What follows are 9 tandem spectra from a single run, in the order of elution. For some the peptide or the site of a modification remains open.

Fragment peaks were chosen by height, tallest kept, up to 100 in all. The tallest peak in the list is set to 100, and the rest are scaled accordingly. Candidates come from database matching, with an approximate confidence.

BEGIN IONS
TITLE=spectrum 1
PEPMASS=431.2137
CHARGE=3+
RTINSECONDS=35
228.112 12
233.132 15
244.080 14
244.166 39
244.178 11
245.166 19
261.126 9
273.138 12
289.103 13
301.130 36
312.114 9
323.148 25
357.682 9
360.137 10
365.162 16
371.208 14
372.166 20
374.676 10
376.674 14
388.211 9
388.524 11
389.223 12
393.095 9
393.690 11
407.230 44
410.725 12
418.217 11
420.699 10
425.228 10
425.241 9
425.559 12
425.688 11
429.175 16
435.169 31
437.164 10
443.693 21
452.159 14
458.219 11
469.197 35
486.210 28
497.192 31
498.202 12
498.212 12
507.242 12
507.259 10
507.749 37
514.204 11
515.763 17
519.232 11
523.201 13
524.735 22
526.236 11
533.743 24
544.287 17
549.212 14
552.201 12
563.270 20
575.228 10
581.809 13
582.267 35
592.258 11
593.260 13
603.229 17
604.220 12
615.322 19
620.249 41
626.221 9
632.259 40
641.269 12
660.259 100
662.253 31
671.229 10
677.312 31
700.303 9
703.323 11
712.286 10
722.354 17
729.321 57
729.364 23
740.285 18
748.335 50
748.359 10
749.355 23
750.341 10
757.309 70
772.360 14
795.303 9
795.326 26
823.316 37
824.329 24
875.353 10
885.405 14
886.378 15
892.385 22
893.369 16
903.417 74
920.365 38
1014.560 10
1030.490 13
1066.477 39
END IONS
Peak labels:
- y2, 244.166
- y3, 407.230
- y4, 544.287
- y5, 615.322
- y6, 729.364
- y7, 903.417
- y8, 1066.477
- y8^2+, 533.743
- y9^2+, 582.267
- b3, 389.223
- b4, 563.270
- b5, 677.312
- b6, 748.335
- b6^2+, 374.676
- b7, 885.405
- b8^2+, 524.735
- y7-NH3, 886.378
- y7-NH3^2+, 443.693
- b3-H2O, 371.208
- int. NAH, 323.148
- int. AHY, 372.166
- int. PYC(pam), 435.169
- int. YC(pam)N, 452.159
- int. NAHY, 486.210
- int. C(pam)NAH, 497.192
- int. YC(pam)NA, 523.201
- int. PYC(pam)N, 549.212
- int. PYC(pam)NA, 620.249
- int. PYC(pam)NAH, 757.309
Candidate peptides: {"KPYC(pam)NAHYPK": "99%"}

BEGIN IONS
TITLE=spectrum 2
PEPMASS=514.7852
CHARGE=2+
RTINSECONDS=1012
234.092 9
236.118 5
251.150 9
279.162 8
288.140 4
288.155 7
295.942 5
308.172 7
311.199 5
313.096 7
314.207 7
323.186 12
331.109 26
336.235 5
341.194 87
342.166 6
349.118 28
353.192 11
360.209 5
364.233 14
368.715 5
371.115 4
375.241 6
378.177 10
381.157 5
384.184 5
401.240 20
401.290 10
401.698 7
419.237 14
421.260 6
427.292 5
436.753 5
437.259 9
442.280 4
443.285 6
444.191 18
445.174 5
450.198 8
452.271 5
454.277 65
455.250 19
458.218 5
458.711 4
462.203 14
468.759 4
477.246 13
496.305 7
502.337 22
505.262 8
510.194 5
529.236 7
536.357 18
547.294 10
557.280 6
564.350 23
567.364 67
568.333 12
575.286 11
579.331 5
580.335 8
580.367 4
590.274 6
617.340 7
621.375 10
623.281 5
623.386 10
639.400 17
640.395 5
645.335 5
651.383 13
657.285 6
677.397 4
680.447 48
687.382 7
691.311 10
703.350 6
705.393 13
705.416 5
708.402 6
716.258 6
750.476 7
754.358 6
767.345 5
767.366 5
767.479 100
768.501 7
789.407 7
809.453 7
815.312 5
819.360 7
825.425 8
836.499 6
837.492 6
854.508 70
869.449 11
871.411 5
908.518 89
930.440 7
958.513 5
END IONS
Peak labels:
- y3, 341.194
- y4, 454.277
- y5, 567.364
- y6, 680.447
- y7, 767.479
- y8, 854.508
- b3, 349.118
- b4, 462.203
- b5, 575.286
- b7, 825.425
- y7-H2O^2+, 375.241
- y8-H2O, 836.499
- y8-NH3, 837.492
- b3-H2O, 331.109
- b4-H2O, 444.191
- b5-H2O, 557.280
- a2, 234.092
- a5, 547.294
- int. LH, 251.150
- int. SSI, 288.155
- int. LHG, 308.172
- int. SIL, 314.207
- int. LLH, 364.233
- int. SSIL, 401.240
- int. SILL, 427.292
Candidate peptides: {"C(pam)SSILLHGK": "99%"}

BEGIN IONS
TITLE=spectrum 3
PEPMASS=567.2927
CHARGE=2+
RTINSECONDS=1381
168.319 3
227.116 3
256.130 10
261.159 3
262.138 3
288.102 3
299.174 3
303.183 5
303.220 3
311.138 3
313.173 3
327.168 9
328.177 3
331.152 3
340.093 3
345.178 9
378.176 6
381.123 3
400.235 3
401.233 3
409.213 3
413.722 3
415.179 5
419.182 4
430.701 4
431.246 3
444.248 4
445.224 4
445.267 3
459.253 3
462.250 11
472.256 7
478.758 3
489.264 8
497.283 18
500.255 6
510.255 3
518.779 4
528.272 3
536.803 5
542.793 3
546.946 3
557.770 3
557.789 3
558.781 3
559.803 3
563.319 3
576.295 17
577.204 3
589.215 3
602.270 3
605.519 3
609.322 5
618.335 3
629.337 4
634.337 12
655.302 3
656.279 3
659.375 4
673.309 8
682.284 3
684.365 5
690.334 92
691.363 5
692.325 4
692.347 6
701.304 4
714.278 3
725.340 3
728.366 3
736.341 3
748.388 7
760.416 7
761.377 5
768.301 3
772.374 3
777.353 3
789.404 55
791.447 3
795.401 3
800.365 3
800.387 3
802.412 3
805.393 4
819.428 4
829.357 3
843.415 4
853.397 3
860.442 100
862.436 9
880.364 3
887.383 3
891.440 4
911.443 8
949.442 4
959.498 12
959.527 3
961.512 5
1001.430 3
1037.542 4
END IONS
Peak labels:
- y3, 462.250
- y4, 576.295
- y5, 690.334
- y6, 789.404
- y7, 860.442
- y8, 959.498
- b4, 345.178
- b5, 444.248
- y3-NH3, 445.224
- y5-NH3, 673.309
- y6-NH3, 772.374
- y7-NH3, 843.415
- b3-H2O, 256.130
- b4-H2O, 327.168
- b7-NH3, 655.302
- b8-NH3, 829.357
- precursor-NH3^2+, 558.781
Candidate peptides: {"SSVAVNNC(pam)IR": "99%"}

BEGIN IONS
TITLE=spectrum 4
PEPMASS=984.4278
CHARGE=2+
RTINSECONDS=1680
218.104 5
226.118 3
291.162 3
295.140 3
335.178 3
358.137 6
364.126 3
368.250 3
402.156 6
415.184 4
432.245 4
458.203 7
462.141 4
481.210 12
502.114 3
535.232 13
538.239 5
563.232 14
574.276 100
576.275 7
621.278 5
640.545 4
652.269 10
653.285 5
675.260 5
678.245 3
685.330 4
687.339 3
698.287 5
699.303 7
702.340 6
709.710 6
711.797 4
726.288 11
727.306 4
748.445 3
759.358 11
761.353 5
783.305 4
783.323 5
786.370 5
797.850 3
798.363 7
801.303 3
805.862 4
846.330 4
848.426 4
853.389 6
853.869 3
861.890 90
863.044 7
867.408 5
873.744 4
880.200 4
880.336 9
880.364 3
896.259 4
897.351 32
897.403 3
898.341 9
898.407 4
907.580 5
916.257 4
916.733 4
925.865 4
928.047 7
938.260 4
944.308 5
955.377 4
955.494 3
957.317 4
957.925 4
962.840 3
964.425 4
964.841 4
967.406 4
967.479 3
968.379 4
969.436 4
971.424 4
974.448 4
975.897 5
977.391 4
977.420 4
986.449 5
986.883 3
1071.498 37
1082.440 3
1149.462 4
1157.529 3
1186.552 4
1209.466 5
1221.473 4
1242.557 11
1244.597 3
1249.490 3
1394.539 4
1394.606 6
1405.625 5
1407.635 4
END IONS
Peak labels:
- y4, 574.276
- y5, 702.340
- y6, 759.358
- y8, 974.448
- y9, 1071.498
- y11, 1242.557
- y12, 1405.625
- y15^2+, 861.890
- y16^2+, 897.403
- b5, 563.232
- b6, 726.288
- b7, 783.305
- b8, 897.351
- b13, 1394.606
- y15-NH3^2+, 853.389
- b8-NH3, 880.336
- b9-NH3, 977.391
- b12-NH3, 1249.490
- a5, 535.232
- precursor-NH3^2+, 975.897
- int. QP, 226.118
- int. PGYY, 481.210
- int. PGYYGN, 652.269
Candidate peptides: {"C(pam)APGYYGNPSQGQPC(pam)QR": "99%"}

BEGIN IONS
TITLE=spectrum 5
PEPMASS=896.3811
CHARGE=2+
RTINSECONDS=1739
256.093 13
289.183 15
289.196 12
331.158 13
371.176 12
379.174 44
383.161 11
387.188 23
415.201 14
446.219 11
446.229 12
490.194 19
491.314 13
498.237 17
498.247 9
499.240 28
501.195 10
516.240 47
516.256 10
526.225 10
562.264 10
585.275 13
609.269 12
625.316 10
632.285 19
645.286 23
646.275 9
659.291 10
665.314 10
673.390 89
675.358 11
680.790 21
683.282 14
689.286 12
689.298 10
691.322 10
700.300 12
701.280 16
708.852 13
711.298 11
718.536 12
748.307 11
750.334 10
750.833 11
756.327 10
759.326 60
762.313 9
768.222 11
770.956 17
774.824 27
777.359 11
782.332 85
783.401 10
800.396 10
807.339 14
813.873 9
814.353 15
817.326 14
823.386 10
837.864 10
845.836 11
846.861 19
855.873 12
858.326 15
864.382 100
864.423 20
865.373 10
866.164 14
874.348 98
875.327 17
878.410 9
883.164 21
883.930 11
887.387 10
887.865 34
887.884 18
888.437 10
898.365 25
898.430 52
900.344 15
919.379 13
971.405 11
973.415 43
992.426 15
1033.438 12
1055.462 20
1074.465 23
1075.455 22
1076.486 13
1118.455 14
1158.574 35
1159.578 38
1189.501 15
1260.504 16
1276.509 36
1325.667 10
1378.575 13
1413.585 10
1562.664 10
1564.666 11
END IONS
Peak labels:
- y3, 379.174
- y5, 645.286
- y6, 759.326
- y7, 874.348
- y8, 973.415
- y9, 1074.465
- y10, 1189.501
- y12^2+, 689.286
- y13^2+, 782.332
- y14^2+, 846.861
- b3, 415.201
- b4, 516.240
- b9, 1033.438
- b11, 1276.509
- b12, 1413.585
- y13-CH4SO^2+, 750.334
- b4-H2O, 498.237
- b5-H2O, 585.275
- b6-H2O, 700.300
- precursor-CH4SO^2+, 864.382
- precursor-H2O^2+, 887.387
- precursor-NH3^2+, 887.865
- int. WTSD, 490.194
- y13-CH4SO^2+ isotope, 750.833
- precursor-H2O^2+ isotope, 887.884
Candidate peptides: {"VEWTSDTVDNEHM(ox)GR": "99%"}

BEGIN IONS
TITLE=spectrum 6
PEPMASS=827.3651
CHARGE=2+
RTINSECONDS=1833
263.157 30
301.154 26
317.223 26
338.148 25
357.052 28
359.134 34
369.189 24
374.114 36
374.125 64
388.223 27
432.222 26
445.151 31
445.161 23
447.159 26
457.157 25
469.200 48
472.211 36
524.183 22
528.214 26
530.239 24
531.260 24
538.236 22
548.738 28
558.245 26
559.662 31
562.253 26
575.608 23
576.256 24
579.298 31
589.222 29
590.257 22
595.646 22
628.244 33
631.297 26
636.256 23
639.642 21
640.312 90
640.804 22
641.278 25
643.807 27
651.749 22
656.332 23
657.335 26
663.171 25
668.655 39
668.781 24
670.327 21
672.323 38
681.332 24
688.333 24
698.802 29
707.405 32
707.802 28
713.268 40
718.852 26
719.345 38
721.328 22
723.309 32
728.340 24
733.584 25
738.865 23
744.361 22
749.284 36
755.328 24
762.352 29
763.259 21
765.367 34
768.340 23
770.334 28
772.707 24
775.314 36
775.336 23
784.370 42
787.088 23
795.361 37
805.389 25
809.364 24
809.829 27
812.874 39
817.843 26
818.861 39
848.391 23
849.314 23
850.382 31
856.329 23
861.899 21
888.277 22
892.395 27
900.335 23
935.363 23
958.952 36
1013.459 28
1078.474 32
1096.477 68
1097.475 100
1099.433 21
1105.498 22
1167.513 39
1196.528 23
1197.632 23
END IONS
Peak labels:
- y4, 432.222
- y6, 719.345
- y7, 848.391
- y9, 1096.477
- y9^2+, 548.738
- y10, 1167.513
- y11^2+, 640.804
- b3, 374.114
- b5, 558.245
- b8, 935.363
- y3-NH3, 301.154
- y9-H2O, 1078.474
- b4-H2O, 469.200
- b6-H2O, 641.278
- precursor-CH4SO^2+, 795.361
- precursor-NH3^2+, 818.861
Candidate peptides: {"EDEIATM(ox)EC(pam)INNGK": "90%"}

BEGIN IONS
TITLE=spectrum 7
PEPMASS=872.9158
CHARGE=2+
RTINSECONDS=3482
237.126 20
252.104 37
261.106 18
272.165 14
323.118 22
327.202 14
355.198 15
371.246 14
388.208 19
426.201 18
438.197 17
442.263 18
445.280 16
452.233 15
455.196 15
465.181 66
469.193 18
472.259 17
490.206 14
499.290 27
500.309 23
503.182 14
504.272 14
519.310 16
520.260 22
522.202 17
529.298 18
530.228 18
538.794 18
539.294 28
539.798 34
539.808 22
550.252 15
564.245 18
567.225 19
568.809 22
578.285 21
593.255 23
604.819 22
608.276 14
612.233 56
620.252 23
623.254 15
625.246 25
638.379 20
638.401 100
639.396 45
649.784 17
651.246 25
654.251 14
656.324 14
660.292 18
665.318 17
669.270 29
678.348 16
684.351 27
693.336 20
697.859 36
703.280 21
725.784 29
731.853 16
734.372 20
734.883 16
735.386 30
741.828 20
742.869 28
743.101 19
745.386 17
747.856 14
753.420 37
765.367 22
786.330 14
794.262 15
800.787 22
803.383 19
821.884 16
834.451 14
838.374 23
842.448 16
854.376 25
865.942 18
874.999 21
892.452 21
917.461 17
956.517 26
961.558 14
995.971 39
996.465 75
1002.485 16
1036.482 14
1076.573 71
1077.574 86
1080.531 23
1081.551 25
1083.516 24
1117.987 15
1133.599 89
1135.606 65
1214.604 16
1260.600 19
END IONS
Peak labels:
- y3, 371.246
- y6, 638.401
- y7, 753.420
- y10, 1076.573
- y10^2+, 538.794
- y11, 1133.599
- b5, 612.233
- y14-H2O^2+, 731.853
- b4-H2O, 465.181
- b6-H2O, 651.246
- a2, 237.126
- int. PPEDPG, 593.255
- y10 isotope, 1077.574
Candidate peptides: {"TYSMEGPPEDPGIVPR": "90%"}

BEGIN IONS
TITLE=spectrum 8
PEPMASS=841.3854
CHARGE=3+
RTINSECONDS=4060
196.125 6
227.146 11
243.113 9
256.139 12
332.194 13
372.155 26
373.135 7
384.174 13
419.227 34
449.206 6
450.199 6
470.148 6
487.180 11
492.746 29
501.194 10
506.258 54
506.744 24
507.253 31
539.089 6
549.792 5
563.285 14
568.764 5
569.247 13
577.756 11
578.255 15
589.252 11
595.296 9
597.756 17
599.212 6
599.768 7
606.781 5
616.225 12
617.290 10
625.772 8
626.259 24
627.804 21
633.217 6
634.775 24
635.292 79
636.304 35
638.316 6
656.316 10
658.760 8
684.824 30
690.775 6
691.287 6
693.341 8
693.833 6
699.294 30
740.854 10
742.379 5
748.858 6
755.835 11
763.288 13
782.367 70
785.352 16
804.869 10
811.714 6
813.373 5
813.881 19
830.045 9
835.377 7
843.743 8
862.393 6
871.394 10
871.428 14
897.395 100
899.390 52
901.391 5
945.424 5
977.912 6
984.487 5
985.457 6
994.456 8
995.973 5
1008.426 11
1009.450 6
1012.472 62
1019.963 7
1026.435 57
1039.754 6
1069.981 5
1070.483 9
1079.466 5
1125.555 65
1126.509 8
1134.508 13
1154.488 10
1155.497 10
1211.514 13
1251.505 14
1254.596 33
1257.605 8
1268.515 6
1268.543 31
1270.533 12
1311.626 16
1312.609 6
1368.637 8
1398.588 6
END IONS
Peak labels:
- y8, 899.390
- y8^2+, 450.199
- y9, 1012.472
- y9^2+, 506.744
- y10, 1125.555
- y10^2+, 563.285
- y12, 1368.637
- y12^2+, 684.824
- b10, 1154.488
- y9-H2O, 994.456
- precursor-H2O^3+, 835.377
- b10 isotope, 1155.497
Candidate peptides: {"TQAEDM(ox)LVSYENIIQTAMM(ox)SSK": "25%", "TQAEDM(ox)LVSYENIIQTAM(ox)MSSK": "25%"}
The site of the modification is ambiguous.

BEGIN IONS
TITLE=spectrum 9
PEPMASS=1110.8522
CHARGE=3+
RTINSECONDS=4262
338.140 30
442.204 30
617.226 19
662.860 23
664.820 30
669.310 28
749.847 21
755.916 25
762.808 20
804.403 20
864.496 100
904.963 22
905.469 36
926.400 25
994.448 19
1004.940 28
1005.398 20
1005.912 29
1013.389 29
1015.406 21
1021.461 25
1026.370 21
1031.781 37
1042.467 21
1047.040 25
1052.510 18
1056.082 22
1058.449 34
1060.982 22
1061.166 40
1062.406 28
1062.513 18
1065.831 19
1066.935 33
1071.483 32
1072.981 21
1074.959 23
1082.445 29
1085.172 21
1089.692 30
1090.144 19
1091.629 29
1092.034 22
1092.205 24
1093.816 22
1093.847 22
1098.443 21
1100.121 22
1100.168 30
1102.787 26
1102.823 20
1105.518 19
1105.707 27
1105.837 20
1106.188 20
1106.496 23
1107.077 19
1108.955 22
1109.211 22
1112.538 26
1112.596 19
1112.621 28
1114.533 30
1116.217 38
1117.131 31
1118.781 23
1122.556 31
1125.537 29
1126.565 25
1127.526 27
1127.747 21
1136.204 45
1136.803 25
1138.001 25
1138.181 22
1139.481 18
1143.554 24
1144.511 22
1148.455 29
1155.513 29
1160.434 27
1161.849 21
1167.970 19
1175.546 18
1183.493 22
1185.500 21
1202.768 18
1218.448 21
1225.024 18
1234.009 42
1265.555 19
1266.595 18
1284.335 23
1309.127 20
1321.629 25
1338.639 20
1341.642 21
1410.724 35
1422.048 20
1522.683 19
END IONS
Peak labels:
- y8, 864.496
- y10, 1112.621
- y13, 1410.724
- y17^2+, 904.963
- y21^2+, 1175.546
- b11, 1082.445
- b22^2+, 1183.493
- b23^2+, 1234.009
- b23-H2O^2+, 1225.024
- y17^2+ isotope, 905.469
Candidate peptides: {"GEGSSSFLSETC(pam)HEDPSVSPNFTPPNPQALK": "60%"}

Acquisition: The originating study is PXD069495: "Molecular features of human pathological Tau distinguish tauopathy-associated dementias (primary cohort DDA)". The analysed material came from Homo sapiens. Experimental condition: material: cerebral cortex; clinical group: chronic traumatic encephalopathy; extract: sarkosyl-insoluble fraction. Digestion was done with trypsin. The peptides were measured on timsTOF Pro.